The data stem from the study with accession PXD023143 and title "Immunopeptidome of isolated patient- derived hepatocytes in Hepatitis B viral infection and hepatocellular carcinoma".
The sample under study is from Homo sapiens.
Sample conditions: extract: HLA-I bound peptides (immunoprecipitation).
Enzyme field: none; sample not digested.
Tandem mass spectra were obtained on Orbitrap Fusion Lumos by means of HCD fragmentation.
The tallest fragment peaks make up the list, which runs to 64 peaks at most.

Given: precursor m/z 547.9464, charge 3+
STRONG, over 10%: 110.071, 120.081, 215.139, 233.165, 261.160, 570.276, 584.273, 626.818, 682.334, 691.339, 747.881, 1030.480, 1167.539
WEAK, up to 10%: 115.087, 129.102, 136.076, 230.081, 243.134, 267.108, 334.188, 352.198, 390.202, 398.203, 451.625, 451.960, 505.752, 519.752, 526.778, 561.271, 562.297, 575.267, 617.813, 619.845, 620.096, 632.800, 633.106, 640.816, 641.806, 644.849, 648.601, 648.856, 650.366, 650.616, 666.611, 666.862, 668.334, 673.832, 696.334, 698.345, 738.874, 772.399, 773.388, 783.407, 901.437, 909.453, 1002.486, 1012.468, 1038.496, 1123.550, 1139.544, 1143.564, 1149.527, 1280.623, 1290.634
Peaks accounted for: 110.071 [imm H], 120.081 [imm F], 215.139 [y2], 233.165 [a2], 243.134 [LE internal], 261.160 [b2], 267.108 [EH internal], 334.188 [y3-H2O], 352.198 [y3], 390.202 [b3], 398.203 [y7++], 526.778 [y9++], 562.297 [y10++], 617.813 [y11-H2O++], 626.818 [y11++], 682.334 [y12-H2O++], 696.334 [y6], 738.874 [y13-H2O++], 747.881 [y13++], 1290.634 [b11]
ID: FLEEATRVSQEHPV (0.98)
Calculated mass: 1640.8158 Da; Precursor mass error: +0.9 ppm; Bond coverage: 9 of 13; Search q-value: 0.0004; Order not fixed by the main ion series: T6-R7, S9-E11, P13-V14